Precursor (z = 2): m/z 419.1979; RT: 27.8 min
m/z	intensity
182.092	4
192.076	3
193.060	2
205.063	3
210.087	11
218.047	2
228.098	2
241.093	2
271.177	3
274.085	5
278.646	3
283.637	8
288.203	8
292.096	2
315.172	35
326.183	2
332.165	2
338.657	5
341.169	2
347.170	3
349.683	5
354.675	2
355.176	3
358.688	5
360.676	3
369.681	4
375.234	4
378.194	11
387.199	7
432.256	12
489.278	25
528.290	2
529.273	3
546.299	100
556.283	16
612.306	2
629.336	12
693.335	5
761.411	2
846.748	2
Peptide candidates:
1) GSM[+15.9949]GGGSLR (99%)
Modified residues: oxidation on M3
Molecular formula: C31H56N12O13S
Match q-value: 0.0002
Taxon: Chlorobaculum tepidum
Fragment ions:
205.063 → int M[+15.9949]G
228.098 → b3-CH4SO
271.177 → y2-NH3
274.085 → b3-H2O
288.203 → y2
292.096 → b3
315.172 → y7-CH4SO²⁺
338.657 → y7-NH3²⁺
347.170 → y7²⁺
375.234 → y3
387.199 → p-CH4SO²⁺
432.256 → y4
489.278 → y5
528.290 → y6-H2O
529.273 → y6-NH3
546.299 → y6
629.336 → y7-CH4SO
693.335 → y7

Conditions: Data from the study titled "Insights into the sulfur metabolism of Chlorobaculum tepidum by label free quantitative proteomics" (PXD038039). The specimen is from Chlorobaculum tepidum TLS. Label-free proteomics of the green sulfur bacterium Chlorobaculum tepidum at different metabolic states: sulfur production (10 h), start (20 h) and end (40 h) of sulfur consumption after incubation. Whole cell lysates and purified extracellular sulfur globules were analysed. Sample conditions: material: whole cell lysate; time: 40 hours post incubation. For digestion, trypsin was used. Fragmentation | HCD.